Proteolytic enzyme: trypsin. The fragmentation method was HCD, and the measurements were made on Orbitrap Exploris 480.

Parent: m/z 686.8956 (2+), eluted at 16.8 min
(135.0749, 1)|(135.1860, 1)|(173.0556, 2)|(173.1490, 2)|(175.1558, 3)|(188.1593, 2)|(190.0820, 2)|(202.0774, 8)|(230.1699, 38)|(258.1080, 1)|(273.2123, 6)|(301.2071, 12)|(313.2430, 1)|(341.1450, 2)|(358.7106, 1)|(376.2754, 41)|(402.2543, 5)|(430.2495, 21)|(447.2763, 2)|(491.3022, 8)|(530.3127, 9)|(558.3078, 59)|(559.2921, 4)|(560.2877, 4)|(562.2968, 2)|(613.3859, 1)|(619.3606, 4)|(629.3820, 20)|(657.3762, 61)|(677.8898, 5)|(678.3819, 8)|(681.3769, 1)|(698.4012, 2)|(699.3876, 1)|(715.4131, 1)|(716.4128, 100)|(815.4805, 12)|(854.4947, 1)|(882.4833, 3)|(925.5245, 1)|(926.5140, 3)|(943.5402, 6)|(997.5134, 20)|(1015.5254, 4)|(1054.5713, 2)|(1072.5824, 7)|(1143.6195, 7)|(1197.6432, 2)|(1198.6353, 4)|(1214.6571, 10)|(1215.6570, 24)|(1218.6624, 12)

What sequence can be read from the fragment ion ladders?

Converting the precursor at m/z 686.8956 (2+) to neutral mass gives 1371.777 Da.

Reading the y ions from the C-terminus, with water plus a proton (19.018) as the start:
y1 376.2754: +357.2576 = K(+229.16)
y2 491.3022: +115.0268 = D
y3 619.3606: +128.0584 = Q
y4 716.4128: +97.0522 = P
y5 815.4805: +99.0677 = V
y6 943.5402: +128.0597 = Q
y7 1072.5824: +129.0422 = E
Subtracting the last y ion from MH+: 300.20 = A with the terminal +229.16

b ions: N-terminus first, starting mass one proton (1.007):
b1 301.2071: +300.1998 = A with the terminal +229.16
b2 430.2495: +129.0424 = E
b3 558.3078: +128.0583 = Q
b4 657.3762: +99.0684 = V
b6 882.4833: +225.1071 = perhaps P + Q (order unknown)
b7 997.5134: +115.0301 = D
From the final b ion to the whole peptide (MH+ minus water): 357.26 = K(+229.16)

Matched to [TMT6plex]-AEQVPQDK[TMT6plex], 1371.776 Da calc.

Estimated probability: 0.99
Peak assignments: 376.28 is y(1); 491.30 is y(2); 619.36 is y(3); 716.41 is y(4); 358.71 is y(4)++; 815.48 is y(5); 943.54 is y(6); 1072.58 is y(7); 301.21 is b(1); 430.25 is b(2); 558.31 is b(3); 657.38 is b(4); 882.48 is b(6); 997.51 is b(7); 698.40 is y(4)-H2O; 699.39 is y(4)-NH3; 925.52 is y(6)-H2O; 926.51 is y(6)-NH3; 1054.57 is y(7)-H2O; 273.21 is a(1); 402.25 is a(2); 530.31 is a(3); 629.38 is a(4); 854.49 is a(6); 677.89 is parent-H2O++; 678.38 is parent-NH3++; 258.11 is internal EQ; 341.15 is internal PQD; 230.17 is intact tag